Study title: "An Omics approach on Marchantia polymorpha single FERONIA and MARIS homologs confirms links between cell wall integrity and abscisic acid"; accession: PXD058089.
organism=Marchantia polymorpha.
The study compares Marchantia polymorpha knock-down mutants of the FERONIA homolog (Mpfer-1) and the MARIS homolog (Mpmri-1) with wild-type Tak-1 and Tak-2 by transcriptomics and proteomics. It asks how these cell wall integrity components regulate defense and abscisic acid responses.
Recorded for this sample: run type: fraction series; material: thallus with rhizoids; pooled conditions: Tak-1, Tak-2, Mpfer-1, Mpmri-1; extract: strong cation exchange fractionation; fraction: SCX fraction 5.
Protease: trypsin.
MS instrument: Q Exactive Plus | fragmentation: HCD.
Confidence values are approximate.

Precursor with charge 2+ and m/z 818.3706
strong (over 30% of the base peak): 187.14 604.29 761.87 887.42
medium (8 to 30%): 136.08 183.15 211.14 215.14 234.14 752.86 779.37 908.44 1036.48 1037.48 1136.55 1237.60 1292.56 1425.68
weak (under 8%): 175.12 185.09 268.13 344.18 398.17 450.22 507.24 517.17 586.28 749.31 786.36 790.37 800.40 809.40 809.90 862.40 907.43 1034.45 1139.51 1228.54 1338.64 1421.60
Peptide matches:
1. TLEGSNM(+15.99)PWPGSESK [0.99]
Mods: oxidation on M7 | Molecular formula: C69H106N18O26S | Precursor mass error: +1.2 ppm | Bond coverage: 9 of 14 | Measured neutral mass: 1634.727 Da | Stretches of unproven order: T1-L2, G4-N6, S12-E13, S14-K15
Identified fragments:
187.14	a2
215.14	b2
234.14	y2
344.18	b3
450.22	y4
507.24	y5
586.28	y6-H2O
604.29	y6
749.31	b7
786.36	precursor-CH4SO++
790.37	y7
887.42	y8
1034.45	y9
1292.56	y12
1421.60	y13